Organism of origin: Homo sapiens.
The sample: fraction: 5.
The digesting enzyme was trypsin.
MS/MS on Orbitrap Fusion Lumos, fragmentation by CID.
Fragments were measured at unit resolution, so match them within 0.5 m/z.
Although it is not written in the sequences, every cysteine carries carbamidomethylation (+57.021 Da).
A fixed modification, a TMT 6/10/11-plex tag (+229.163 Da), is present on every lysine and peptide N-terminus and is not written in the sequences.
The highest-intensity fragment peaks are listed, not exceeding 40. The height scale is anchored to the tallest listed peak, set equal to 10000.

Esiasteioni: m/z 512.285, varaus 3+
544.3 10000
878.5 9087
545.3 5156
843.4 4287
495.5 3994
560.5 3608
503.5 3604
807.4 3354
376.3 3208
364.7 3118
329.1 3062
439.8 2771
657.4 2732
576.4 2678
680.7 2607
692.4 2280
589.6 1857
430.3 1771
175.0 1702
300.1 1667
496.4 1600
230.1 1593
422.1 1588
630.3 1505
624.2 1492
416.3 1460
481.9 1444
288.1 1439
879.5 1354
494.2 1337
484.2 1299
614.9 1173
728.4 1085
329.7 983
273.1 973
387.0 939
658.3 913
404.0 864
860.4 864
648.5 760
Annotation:
y1 +R: 175.0
y2 +L: 288.1
y3 +Q: 416.3
y4 +E: 545.3
y5 +F: 692.4
y6 +D: 807.4
y7 +A: 878.5
y7(2+): 439.8
b3 +TNV: 544.3
b4 +L: 657.4
b5 +A: 728.4
b5(2+): 364.7
b6 +D: 843.4
b6(2+): 422.1
b8(2+) +FE: 560.5
b9(2+) +Q: 624.2
y7-H2O: 860.4
y4(2+) or b3(2+): 273.1
b4 13C: 658.3
y7 13C: 879.5
Ranking: {"TNVLADFEQLR": "secure, 99%"}
Formula: C65[13C]4H112N17[15N]O21
Calculated monoisotopic mass: 1533.8354 Da
Share of listed intensity explained: 61%
Bond coverage: 8 of 10
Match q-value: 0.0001
Taxon: Homo sapiens
Order taken from the database: T1-V3